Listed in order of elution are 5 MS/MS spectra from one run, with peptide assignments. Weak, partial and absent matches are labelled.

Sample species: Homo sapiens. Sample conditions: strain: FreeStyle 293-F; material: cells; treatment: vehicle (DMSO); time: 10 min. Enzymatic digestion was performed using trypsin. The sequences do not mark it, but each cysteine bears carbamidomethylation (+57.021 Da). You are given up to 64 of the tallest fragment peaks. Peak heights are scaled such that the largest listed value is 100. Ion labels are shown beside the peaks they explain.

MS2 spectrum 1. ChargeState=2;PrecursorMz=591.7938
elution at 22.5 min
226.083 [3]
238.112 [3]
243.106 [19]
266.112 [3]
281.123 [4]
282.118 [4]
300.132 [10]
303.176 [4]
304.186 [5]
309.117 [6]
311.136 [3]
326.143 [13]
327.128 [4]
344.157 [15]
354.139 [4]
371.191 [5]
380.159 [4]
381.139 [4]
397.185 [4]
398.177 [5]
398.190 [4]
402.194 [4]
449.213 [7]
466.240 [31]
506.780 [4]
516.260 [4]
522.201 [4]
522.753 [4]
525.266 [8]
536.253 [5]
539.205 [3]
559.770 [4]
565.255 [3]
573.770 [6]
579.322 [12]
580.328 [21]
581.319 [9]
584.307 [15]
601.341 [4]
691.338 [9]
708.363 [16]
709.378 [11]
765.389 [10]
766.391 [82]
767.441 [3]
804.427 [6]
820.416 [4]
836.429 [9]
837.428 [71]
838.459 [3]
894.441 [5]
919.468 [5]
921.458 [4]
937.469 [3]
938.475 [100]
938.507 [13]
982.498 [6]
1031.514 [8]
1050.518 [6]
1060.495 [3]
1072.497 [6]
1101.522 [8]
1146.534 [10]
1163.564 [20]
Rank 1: unassigned
Precursor neutral mass: 1181.573 Da

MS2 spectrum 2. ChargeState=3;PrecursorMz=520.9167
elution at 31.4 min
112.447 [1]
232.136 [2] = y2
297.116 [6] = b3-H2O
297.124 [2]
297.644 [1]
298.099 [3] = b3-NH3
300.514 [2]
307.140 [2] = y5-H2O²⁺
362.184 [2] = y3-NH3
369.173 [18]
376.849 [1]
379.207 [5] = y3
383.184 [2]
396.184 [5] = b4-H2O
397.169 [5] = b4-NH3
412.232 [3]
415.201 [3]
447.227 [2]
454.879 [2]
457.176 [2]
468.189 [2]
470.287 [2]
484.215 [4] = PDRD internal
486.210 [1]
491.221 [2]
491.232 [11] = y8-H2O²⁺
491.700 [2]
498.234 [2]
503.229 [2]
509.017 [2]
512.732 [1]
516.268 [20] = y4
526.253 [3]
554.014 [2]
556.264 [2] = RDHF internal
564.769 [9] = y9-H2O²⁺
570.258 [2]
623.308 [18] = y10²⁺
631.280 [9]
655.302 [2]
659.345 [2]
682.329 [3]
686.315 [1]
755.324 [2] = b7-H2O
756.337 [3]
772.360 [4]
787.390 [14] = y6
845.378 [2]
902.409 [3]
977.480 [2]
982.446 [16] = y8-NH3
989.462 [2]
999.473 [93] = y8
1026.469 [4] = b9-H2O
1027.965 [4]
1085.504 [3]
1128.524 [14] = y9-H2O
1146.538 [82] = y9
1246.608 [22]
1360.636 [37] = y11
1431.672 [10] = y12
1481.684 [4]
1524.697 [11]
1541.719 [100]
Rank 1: QADVFPDRDHFGR via the M+1 peak
Chance of being right: 90%
Next best: IWDFLRCHEER (prob. 5%)
Precursor neutral mass: 1559.728 Da (M+1 peak)

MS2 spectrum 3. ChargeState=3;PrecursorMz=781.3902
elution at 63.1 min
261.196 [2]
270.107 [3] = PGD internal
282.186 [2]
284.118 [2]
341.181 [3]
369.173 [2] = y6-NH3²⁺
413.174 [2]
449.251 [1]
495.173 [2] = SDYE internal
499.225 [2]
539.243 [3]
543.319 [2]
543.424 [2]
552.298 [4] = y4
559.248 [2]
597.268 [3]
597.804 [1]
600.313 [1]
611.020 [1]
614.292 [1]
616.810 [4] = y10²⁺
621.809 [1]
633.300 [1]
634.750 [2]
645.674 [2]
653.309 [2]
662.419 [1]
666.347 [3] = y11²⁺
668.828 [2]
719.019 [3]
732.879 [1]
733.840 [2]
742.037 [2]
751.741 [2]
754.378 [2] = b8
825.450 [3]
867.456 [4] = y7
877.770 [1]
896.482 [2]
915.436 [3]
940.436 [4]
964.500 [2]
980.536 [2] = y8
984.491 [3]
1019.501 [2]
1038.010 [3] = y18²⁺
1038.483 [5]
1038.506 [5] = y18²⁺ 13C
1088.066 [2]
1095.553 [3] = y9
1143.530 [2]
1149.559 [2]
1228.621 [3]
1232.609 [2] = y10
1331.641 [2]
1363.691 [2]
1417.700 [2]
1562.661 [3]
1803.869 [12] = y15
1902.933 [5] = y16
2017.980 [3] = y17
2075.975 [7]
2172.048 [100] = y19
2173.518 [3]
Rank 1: GLPGDVTNQEVHDLLSDYELK
Chance of being right: 99%
Next best: none
From protein: Ribonucleoprotein PTB-binding 1 (RAVER1, Q8IY67)
Protein's organism: Homo sapiens
Precursor neutral mass: 2341.149 Da

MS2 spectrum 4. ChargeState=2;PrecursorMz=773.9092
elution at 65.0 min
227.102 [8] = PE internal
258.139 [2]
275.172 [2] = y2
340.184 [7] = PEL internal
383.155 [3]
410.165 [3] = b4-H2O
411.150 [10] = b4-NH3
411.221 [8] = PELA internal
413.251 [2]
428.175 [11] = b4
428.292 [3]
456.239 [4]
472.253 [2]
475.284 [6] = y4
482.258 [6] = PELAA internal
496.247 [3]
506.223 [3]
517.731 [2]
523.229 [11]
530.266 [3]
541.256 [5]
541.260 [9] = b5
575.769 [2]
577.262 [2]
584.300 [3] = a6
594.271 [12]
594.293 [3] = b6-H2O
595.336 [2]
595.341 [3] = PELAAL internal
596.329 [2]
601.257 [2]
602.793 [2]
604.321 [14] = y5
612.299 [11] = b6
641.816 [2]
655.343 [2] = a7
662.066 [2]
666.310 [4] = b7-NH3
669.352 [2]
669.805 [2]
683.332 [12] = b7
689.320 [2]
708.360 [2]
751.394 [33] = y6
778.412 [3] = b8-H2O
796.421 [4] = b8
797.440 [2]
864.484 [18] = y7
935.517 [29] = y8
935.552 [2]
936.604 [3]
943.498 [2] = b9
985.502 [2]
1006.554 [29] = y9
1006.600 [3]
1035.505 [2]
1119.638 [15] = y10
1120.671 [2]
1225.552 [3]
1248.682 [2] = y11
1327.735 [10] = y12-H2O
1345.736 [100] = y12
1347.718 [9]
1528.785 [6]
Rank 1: SNPELAALFESIQK
Chance of being right: 95%
Next best: none
Precursor neutral mass: 1545.804 Da

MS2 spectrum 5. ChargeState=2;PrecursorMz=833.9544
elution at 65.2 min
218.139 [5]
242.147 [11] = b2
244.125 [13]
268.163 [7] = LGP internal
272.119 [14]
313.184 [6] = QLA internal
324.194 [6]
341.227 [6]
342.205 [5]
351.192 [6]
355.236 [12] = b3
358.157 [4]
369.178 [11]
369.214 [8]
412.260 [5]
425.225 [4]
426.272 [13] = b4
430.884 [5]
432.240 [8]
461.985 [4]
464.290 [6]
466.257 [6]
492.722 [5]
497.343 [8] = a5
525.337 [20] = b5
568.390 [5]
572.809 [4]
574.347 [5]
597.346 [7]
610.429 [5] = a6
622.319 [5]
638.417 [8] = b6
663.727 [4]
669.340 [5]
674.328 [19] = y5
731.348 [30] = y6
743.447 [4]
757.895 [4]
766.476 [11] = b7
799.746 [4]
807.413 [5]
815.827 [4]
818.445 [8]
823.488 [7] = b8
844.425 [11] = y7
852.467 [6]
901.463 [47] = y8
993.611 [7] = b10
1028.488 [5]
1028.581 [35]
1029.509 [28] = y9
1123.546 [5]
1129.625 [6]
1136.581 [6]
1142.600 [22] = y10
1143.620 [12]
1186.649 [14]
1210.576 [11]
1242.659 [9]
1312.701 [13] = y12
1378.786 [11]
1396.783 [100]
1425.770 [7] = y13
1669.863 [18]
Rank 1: LQLAVLQGLGPLCER
Chance of being right: 90%
Next best: none
From protein: TELO2-interacting protein 1 homolog (TTI1, O43156)
Protein's organism: Homo sapiens
Precursor neutral mass: 1665.894 Da